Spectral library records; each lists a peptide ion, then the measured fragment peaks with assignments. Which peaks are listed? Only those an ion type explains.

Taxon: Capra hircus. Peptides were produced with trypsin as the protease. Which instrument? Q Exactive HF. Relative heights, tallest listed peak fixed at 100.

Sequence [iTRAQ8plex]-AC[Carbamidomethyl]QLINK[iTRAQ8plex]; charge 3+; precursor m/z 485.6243
101.071:35 Imm-Q
133.043:41 Imm-C(cam)
305.208:47 tag ion
376.244:100 b1
451.314:72 y1
536.278:28 b2
565.357:52 y2
636.344:22 a3
664.333:76 b3
777.422:21 b4
ID confidence: 99%

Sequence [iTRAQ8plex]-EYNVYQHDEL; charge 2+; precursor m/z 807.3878
101.071:11 Imm-Q
110.071:100 Imm-H
136.076:35 Imm-Y
406.255:6 a1
434.252:46 b1
513.229:11 y4
597.309:16 b2
711.356:62 b3
782.433:17 a4
810.420:51 b4
945.497:9 a5
973.490:23 b5
1101.551:9 b6
ID confidence: 95%

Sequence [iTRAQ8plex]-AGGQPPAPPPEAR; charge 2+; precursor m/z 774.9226
175.119:23 y1
246.156:40 y2
266.151:17 internal PPA
333.682:8 y6(2+)
363.200:8 internal PPAP
376.246:52 b1
421.208:9 internal PPPE
433.267:17 b2
455.224:9 y4-NH3
490.289:29 b3
492.248:9 internal PPPEA
552.279:17 y5-NH3
569.306:17 y5
590.353:31 a4
618.347:78 b4
649.331:43 y6-NH3
666.357:70 y6
715.400:8 b5
737.394:12 y7
834.445:32 y8
883.495:14 b7
914.472:18 y9-NH3
931.500:100 y9
1116.580:12 y11
1173.602:37 y12
ID confidence: 99%

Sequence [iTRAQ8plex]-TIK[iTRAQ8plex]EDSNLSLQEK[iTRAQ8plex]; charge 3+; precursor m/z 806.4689
101.071:23 Imm-Q
406.257:65 b1
451.314:100 y1
476.323:22 b3(2+)
519.341:50 b2
580.358:50 y2
598.358:87 b5(2+)
691.393:39 y3-NH3
698.893:89 b7(2+)
708.415:27 y3
789.949:43 b9-H2O(2+)
790.447:52 b9-H2O(2+) isotope
798.952:22 b9(2+)
891.502:28 y5-NH3
908.533:32 y5
ID confidence: 99%

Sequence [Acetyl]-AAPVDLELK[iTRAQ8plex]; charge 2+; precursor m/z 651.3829
185.092:5 b2
282.145:11 b3
312.156:100 internal PVD
358.160:5 internal DLE
383.192:12 internal APVD
425.240:10 internal PVDL
451.314:42 y1
554.282:7 internal PVDLE
564.399:31 y2
675.432:6 y3-H2O
693.441:17 y3
806.524:12 y4
921.552:16 y5
1020.628:5 y6
ID confidence: 99%